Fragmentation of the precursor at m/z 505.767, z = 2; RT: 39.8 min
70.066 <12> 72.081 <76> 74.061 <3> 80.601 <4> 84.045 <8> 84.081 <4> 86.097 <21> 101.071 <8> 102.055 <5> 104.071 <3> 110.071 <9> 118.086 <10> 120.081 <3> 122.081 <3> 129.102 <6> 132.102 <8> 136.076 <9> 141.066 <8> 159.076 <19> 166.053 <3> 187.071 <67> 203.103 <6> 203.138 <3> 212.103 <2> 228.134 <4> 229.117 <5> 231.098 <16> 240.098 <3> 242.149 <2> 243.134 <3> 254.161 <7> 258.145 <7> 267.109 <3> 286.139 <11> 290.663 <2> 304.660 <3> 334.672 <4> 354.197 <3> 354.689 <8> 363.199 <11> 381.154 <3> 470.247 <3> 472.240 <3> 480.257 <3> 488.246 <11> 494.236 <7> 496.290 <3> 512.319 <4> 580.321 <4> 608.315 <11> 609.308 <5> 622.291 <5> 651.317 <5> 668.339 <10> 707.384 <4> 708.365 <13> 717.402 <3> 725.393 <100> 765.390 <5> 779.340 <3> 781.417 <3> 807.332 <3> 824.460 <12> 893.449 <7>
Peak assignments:
725.393: y6
72.081: imm V
187.071: b2
159.076: a2
708.365: y6-NH3
70.066: imm P
824.460: y7
286.139: b3
363.199: y6++
608.315: int PRPEQ
118.086: y1
84.045: imm E-H2O
101.071: imm Q
354.689: y6-NH3++
254.161: int PR
893.449: b8
258.145: a3
765.390: b7
102.055: imm E
229.117: y2-NH3
707.384: y6-H2O
228.134: y2-H2O
480.257: int PRPE
472.240: y4
354.197: y6-H2O++
Best match: GEVPRPEQV
Match probability: 98%
PTMs: none
Explained intensity: 67%
Backbone bonds with an ion: 5 of 8
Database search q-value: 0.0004
Source protein: Separin (ESPL1, Q14674)
Species: Homo sapiens
Observed mass: 1009.519 Da
Order not fixed by the main ion series: G1-E2, P4-R5, P6-E7

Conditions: The sample comes from Homo sapiens. Recorded for this sample: strain: HMy2.C1R transfected with HLA-B*40:02; material: B lymphoblastoid cells; extract: HLA class I-bound peptides (W6/32 immunoaffinity, acid elution). No protease was used to prepare these peptides. The instrument in this experiment was Q Exactive; ions were fragmented by HCD.